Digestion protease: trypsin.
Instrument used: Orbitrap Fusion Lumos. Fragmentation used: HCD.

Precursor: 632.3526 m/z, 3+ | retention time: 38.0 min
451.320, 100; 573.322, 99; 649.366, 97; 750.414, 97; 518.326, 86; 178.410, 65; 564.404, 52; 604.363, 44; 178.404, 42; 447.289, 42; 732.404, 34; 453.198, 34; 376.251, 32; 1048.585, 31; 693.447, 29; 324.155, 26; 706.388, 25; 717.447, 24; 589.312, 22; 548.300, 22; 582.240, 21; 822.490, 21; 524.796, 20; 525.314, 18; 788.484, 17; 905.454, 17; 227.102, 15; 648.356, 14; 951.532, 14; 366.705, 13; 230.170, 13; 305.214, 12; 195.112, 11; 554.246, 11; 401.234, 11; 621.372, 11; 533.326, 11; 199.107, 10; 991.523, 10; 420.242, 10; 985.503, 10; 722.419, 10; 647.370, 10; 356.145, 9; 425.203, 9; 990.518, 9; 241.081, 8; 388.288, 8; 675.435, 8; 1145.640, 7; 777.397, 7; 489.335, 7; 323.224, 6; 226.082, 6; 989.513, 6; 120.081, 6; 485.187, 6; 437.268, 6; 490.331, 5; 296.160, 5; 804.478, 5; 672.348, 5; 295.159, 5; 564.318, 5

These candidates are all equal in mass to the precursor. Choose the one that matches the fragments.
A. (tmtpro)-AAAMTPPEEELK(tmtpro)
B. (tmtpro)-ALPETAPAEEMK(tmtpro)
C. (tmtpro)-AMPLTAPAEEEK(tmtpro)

A, that is, (tmtpro)-AAAMTPPEEELK(tmtpro). Matched b and y ions per candidate: 14 for A, 3 for B and 2 for C.

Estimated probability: 0.99
Annotated peaks: y1 = 451.320; y2 = 564.404; y3 = 693.447; y4 = 822.490; y5 = 951.532; y6 = 1048.585; y6²⁺ = 524.796; y7 = 1145.640; y7²⁺ = 573.322; b1 = 376.251; b2 = 447.289; b3 = 518.326; b4 = 649.366; b5 = 750.414; y3-H2O = 675.435; y4-H2O = 804.478; y7-H2O²⁺ = 564.318; b5-H2O = 732.404; a3 = 490.331; a4 = 621.372; a5 = 722.419; int(PP) = 195.112; int(TP) = 199.107; int(PE) = 227.102; int(TPP) = 296.160; int(PPE) = 324.155; int(PEE) = 356.145; int(TPPE) = 425.203; int(PPEE) = 453.198; int(PEEE) = 485.187; int(PPEEE) = 582.240; intact tag = 305.214